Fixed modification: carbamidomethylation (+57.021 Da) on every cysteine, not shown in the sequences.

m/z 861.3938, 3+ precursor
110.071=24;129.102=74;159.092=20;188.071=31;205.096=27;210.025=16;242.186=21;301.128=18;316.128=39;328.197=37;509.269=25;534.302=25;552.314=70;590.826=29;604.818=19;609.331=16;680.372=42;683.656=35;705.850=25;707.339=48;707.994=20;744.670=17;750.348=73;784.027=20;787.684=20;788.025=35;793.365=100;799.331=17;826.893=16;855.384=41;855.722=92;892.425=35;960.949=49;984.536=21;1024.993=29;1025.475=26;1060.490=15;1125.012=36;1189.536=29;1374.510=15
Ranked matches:
  KEIRSQLESHSDQNMHQAEEW - very strong, 99%
Error: -0.8 ppm
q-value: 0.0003
Protein: Neurofilament medium polypeptide (NEFM, P07197)
Order not fixed by the main ion series: K1-E8, S9-H10, S11-D12, Q13-N14
Interpreted peaks: 855.722 -> prec-NH3^3 | 960.949 -> b16^2 | 855.384 -> prec-H2O^3 | 316.128 -> y2-H2O | 1125.012 -> b19^2 | 892.425 -> b15^2 | 1024.993 -> b17^2 | 1189.536 -> b20^2 | 205.096 -> y1 | 705.850 -> b12^2 | 110.071 -> H immonium | 984.536 -> b8 | 159.092 -> W immonium | 604.818 -> b10^2 | 799.331 -> y6 | 826.893 -> b14^2 | 1060.490 -> b18^2 | 1374.510 -> y11

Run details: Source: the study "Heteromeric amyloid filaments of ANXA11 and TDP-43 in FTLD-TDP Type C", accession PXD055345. The sample was prepared from Homo sapiens. Sample details: material: prefrontal cortex, sarkosyl-insoluble filament extract; clinical group: FTLD-TDP type C; extract: sarkosyl-insoluble, chymotrypsin digest; fraction: 1. Digestion was done with chymotrypsin. Mass spectrometer Q Exactive Plus, fragmentation HCD.